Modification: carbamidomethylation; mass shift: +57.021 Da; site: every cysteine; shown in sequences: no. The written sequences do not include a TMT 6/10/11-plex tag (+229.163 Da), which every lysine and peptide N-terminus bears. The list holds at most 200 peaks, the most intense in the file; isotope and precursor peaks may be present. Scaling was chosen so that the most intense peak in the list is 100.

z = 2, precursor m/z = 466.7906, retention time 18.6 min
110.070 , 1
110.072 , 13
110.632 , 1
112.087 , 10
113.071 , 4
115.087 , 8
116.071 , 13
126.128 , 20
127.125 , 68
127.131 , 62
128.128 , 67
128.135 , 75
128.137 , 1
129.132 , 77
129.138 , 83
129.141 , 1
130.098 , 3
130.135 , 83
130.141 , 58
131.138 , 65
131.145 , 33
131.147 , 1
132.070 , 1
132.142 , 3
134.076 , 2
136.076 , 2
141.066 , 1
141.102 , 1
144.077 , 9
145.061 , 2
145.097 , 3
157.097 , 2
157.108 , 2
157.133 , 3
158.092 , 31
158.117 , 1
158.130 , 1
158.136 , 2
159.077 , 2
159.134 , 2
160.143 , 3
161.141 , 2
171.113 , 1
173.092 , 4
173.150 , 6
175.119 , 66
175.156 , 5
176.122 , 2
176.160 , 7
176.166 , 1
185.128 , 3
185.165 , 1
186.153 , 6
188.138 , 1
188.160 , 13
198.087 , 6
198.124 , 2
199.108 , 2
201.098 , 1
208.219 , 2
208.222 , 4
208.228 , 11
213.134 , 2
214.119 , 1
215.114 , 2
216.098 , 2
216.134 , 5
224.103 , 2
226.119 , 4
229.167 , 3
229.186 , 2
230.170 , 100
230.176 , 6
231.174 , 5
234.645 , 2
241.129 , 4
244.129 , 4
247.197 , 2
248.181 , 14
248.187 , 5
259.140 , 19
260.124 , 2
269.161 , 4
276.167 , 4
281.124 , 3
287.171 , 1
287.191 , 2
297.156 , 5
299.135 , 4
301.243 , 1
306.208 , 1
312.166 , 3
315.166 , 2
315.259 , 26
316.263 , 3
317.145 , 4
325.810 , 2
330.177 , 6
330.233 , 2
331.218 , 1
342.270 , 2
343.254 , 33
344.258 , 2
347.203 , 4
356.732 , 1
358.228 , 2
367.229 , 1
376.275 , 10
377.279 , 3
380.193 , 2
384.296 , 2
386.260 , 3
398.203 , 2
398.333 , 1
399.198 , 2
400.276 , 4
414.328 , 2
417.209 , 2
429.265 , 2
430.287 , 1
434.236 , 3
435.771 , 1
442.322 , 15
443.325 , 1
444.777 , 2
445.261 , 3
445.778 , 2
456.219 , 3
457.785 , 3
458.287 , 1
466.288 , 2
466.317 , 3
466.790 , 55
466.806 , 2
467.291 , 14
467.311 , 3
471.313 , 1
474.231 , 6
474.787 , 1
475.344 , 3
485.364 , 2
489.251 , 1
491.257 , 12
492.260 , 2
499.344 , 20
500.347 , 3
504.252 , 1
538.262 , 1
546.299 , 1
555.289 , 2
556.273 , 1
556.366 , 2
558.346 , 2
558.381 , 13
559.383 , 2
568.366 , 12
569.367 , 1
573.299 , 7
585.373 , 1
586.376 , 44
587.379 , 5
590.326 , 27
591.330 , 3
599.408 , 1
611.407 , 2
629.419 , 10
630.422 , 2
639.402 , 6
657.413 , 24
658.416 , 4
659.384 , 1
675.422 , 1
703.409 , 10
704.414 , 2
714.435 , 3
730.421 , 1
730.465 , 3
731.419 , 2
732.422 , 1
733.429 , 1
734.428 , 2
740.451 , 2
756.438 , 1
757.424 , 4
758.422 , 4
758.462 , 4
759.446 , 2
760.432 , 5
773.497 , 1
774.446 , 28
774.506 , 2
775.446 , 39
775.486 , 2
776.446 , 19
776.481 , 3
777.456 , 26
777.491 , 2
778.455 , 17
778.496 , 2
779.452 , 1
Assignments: 175.12 -> y1; 276.17 -> y2; 347.20 -> y3; 434.24 -> y4; 491.26 -> y5; 590.33 -> y6; 343.25 -> b1; 442.32 -> b2; 499.34 -> b3; 586.38 -> b4; 657.41 -> b5; 758.46 -> b6; 157.11 -> y1-H2O; 158.09 -> y1-NH3; 259.14 -> y2-NH3; 330.18 -> y3-NH3; 417.21 -> y4-NH3; 474.23 -> y5-NH3; 573.30 -> y6-NH3; 568.37 -> b4-H2O; 639.40 -> b5-H2O; 740.45 -> b6-H2O; 315.26 -> a1; 414.33 -> a2; 558.38 -> a4; 629.42 -> a5; 730.47 -> a6; 457.79 -> parent-H2O²⁺; 466.79 -> parent²⁺; 141.07 -> int. SA-H2O; 145.06 -> int. GS; 145.10 -> int. AT-CO; 157.10 -> int. VG; 159.08 -> int. SA; 173.09 -> int. AT; 198.09 -> int. GSA-H2O; 216.10 -> int. GSA; 226.12 -> int. VGS-H2O; 244.13 -> int. VGS; 260.12 -> int. SAT; 315.17 -> int. VGSA; 317.15 -> int. GSAT; 112.09 -> Imm-R-NH3; 230.17 -> whole tag; 126.13 -> tag reporter; 127.13 -> tag reporter; 127.13 -> tag reporter; 128.13 -> tag reporter; 128.14 -> tag reporter; 128.14 -> tag reporter; 129.13 -> tag reporter; 129.14 -> tag reporter; 129.14 -> tag reporter; 130.14 -> tag reporter; 130.14 -> tag reporter; 131.14 -> tag reporter; 131.15 -> tag reporter; 131.15 -> tag reporter; 176.12 -> y1 iso1; 231.17 -> whole tag iso1; 316.26 -> a1 iso1; 344.26 -> b1 iso1; 443.33 -> b2 iso1; 458.29 -> parent-H2O²⁺ iso1; 467.29 -> parent²⁺ iso1; 492.26 -> y5 iso1; 500.35 -> b3 iso1; 559.38 -> a4 iso1; 569.37 -> b4-H2O iso1; 587.38 -> b4 iso1; 591.33 -> y6 iso1; 630.42 -> a5 iso1; 658.42 -> b5 iso1
Sequence: IVGSATR (confidence 0.99)
Precursor error: +1.4 ppm; Matched intensity: 74%; Protein's organism: Homo sapiens; Neutral mass: 931.567 Da; Order taken from the database: none

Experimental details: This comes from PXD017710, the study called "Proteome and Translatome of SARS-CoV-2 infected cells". Organism(s): Homo sapiens. Sample conditions: run type: fraction series; material: cells; fraction: 5. The proteins were cleaved with trypsin. The measurements used Q Exactive HF as the mass spectrometer and HCD for fragmentation.